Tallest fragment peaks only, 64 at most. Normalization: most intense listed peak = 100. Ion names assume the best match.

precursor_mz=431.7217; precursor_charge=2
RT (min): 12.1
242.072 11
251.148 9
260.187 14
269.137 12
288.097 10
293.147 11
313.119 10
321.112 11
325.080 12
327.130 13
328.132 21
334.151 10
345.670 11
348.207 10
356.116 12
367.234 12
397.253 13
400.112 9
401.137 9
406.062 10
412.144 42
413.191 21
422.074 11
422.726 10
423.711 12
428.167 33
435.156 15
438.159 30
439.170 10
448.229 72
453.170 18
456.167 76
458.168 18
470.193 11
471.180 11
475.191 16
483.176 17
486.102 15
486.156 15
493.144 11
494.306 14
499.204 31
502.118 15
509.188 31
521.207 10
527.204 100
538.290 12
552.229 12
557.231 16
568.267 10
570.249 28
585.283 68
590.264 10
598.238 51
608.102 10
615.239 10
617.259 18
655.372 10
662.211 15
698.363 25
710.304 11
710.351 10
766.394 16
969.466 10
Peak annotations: no assignments
Plausible peptides: not identified
Observed mass: 861.429 Da

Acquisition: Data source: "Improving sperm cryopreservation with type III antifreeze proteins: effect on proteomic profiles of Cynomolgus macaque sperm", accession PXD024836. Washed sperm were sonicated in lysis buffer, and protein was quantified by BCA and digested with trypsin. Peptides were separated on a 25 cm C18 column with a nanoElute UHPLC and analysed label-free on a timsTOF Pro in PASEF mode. Sample details: organism: Macaca fascicularis; material: sperm. Enzyme: trypsin. Measured on timsTOF Pro.